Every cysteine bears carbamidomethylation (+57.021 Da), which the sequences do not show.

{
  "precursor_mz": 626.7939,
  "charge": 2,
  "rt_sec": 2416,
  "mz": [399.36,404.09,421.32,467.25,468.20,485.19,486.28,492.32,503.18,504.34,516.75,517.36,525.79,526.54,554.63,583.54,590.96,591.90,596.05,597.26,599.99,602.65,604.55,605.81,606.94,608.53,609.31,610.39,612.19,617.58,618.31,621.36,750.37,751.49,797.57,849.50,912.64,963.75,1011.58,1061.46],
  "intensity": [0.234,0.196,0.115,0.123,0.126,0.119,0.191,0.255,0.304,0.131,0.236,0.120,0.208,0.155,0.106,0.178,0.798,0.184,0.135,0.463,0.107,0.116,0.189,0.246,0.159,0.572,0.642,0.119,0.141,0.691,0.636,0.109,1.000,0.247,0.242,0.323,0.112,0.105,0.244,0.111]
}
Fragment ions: y3 (421.32); y4 (492.32); y5 (621.36); y6 (750.37); y7 (849.50); y9++ (525.79); b4 (404.09); b5 (503.18); b5-H2O (485.19); b5-NH3 (486.28); b10-NH3 (1061.46); p-H2O++ (617.58); b5 isotope (504.34); y6 isotope (751.49)
First choice: DSSNVEEAFVR (99%)
Modified residues: none
Calculated mass: 1251.5731 Da
Backbone bonds with an ion: 6 of 10
Protein's organism: Canis lupus
Order not shown by the fragments: D1-S2, S3-N4, F9-R11

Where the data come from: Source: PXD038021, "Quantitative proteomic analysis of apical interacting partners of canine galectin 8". This sample is of Canis lupus familiaris origin. Experimental condition: treatment: GST-galectin 8 pull-down; extract: apical biotinylation and two-step affinity purification. Protease used: trypsin. Measured on LTQ Orbitrap Elite (CID). Low-resolution MS/MS; allow 0.5 m/z on fragment masses.